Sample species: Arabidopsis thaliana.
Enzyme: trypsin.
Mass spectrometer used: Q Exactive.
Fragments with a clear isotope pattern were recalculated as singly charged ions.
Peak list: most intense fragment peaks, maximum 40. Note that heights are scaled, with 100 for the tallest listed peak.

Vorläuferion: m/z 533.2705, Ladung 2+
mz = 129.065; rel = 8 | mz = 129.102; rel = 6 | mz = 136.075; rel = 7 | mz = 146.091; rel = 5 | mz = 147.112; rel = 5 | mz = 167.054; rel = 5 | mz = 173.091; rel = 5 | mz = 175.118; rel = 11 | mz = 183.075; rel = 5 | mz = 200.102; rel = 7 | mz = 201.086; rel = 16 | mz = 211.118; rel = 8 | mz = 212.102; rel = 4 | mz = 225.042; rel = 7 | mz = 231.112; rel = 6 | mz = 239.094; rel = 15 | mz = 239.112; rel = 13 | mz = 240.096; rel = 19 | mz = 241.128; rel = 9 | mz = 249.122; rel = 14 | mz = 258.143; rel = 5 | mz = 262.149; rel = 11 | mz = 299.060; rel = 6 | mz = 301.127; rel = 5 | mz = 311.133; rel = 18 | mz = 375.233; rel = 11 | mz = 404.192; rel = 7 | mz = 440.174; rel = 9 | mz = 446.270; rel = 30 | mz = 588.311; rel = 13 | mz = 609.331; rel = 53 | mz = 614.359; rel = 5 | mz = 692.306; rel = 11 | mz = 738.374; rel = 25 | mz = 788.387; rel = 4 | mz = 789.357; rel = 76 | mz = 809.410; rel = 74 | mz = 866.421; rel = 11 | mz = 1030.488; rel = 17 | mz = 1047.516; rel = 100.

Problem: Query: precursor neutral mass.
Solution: Mass (neutral) 1064.526 Da, computed as (m/z − 1.00728) × 2.

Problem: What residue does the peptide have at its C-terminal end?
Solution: Arginine, R.

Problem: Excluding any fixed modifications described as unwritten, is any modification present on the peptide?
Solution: No reportable modification.

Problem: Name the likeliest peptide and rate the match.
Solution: QQAEYALSR, probability 0.99

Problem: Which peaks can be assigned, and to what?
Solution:
ion	m/z
immonium Y	136.08
int(AE-CO)	173.09
y1	175.12
int(AE-H2O)	183.08
int(QA)	200.10
int(AE)	201.09
b2-H2O	239.11
b2-NH3	240.10
y2	262.15
b3-NH3	311.13
y3	375.23
b4-NH3	440.17
y4	446.27
y5	609.33
y6	738.37
y7	809.41

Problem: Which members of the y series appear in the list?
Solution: y1, y2, y3, y4, y5, y6 and y7.

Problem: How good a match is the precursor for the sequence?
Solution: With a calculated m/z of 533.2698, the error comes to +1.3 ppm.